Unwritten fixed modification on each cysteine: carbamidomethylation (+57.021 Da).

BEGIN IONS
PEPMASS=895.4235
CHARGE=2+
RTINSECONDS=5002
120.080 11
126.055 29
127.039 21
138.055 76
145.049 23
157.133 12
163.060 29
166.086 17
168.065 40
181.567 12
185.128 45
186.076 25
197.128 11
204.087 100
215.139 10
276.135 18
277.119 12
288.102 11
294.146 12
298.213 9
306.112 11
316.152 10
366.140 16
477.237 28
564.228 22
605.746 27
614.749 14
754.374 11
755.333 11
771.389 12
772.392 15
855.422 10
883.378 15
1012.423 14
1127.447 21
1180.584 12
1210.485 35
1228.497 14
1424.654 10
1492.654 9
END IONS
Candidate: LALPDGAHNYQEDTVF, 90%
PTMs: none | Calculated mass: 1788.8319 Da | Mass error: +0.3 ppm | Explained intensity: 17% | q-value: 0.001 | Protein's organism: Homo sapiens | Observed mass: 1788.832 Da | Order not fixed by the main ion series: L1-A2, P4-Q11, E12-D13, T14-V15
Fragment annotation: 166.086 = y1 | 1492.654 = y13 | 185.128 = b2 | 298.213 = b3 | 1180.584 = b11 | 1424.654 = b13 | 883.378 = y7-H2O | 157.133 = a2 | 120.080 = immonium F

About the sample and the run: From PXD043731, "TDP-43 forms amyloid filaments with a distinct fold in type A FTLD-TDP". The origin of the sample is Homo sapiens. Proteolysis: chymotrypsin. Note that the data were acquired on Orbitrap Eclipse with HCD fragmentation.